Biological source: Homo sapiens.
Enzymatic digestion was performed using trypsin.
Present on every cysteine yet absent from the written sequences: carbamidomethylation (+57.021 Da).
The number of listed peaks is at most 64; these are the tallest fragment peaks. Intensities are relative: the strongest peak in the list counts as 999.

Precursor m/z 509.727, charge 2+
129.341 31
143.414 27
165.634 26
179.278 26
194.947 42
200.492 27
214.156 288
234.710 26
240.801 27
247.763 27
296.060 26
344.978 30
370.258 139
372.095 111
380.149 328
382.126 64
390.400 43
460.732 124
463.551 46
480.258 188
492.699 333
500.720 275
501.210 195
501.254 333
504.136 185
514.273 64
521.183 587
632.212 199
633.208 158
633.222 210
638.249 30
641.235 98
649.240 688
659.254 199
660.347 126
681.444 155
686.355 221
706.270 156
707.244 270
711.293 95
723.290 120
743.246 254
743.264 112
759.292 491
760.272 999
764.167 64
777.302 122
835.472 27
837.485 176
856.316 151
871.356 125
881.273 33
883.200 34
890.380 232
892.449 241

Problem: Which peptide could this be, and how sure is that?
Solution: QIQQY[Phospho]MK, 98%

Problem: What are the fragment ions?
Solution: 214.156 -> a2, 372.095 -> internal-QY[Phospho], 460.732 -> precursor-H3PO4++, 480.258 -> b4-H2O, 500.720 -> precursor-H2O++, 501.210 -> precursor-NH3++, 521.183 -> y3, 632.212 -> y4-NH3, 649.240 -> y4, 723.290 -> b5-H2O, 760.272 -> y5-NH3, 777.302 -> y5, 890.380 -> y6